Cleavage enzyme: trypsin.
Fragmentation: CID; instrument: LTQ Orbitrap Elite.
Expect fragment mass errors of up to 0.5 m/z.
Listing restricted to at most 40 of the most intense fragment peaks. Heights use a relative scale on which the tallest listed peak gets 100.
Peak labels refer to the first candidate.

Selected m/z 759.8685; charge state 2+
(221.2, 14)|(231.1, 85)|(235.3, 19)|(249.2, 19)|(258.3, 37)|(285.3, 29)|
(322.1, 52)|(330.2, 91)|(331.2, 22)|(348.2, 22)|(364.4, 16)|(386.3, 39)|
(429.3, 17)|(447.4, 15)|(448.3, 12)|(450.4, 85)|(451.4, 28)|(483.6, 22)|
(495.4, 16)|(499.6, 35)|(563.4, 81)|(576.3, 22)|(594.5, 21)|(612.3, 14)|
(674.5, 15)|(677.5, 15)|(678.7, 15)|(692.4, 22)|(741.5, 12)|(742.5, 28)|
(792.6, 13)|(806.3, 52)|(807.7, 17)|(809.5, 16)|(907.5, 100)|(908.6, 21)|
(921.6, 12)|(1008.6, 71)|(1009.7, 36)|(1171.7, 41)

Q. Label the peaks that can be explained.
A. 322.1: y2 +M[Oxidation]R | 450.4: y3 +Q | 563.4: y4 +L | 692.4: y5 +E | 806.3: y6 +N | 907.5: y7 +T | 1008.6: y8 +T | 1171.7: y9 +Y | 249.2: b2 +FT | 348.2: b3 +V | 612.3: b5 +YT | 674.5: y5-H2O | 677.5: y11-H2O^2+ | 330.2: b3-H2O | 594.5: b5-H2O | 809.5: b7-H2O | 221.2: a2 | 451.4: y3 isotope | 908.6: y7 isotope | 1009.7: y8 isotope

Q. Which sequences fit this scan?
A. {"FTVYTTNELQM[Oxidation]R": 0.99}